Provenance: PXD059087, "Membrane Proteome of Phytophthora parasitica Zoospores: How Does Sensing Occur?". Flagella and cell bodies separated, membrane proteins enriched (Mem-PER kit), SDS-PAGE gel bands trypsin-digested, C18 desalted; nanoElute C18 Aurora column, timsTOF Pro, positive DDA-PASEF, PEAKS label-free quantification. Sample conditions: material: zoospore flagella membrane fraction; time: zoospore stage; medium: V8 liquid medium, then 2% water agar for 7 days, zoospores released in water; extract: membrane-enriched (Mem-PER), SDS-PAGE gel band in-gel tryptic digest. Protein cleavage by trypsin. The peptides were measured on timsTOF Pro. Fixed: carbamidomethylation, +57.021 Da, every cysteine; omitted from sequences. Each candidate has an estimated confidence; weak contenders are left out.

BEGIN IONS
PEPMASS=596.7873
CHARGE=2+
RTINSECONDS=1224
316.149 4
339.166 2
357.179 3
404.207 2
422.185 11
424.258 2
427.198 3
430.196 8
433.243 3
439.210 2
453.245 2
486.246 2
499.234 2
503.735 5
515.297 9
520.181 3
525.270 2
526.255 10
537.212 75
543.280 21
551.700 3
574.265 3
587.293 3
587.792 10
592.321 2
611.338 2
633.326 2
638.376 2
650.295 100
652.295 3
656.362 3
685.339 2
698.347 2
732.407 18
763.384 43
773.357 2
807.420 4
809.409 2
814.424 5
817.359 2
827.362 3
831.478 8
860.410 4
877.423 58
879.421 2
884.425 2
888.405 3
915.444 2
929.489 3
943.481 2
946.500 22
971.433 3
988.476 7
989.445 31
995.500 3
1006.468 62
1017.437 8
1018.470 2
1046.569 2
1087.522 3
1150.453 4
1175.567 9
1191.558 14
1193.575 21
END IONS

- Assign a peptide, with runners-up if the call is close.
  SVENLIDSCR [firm]

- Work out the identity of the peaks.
  b3 316.149
internal ENL-H2O 339.166
internal ENL 357.179
y3 422.185
b4 430.196
y7²⁺ 439.210
y8²⁺ 503.735
y4-NH3 520.181
b5-H2O 525.270
b5-NH3 526.255
y4 537.212
b5 543.280
prec-H2O²⁺ 587.792
y5 650.295
b6 656.362
y6 763.384
y7-NH3 860.410
y7 877.423
y8-NH3 989.445
y8 1006.468
b9 1018.470
y9-H2O 1087.522

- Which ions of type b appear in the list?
  b3, b4, b5, b6 and b9.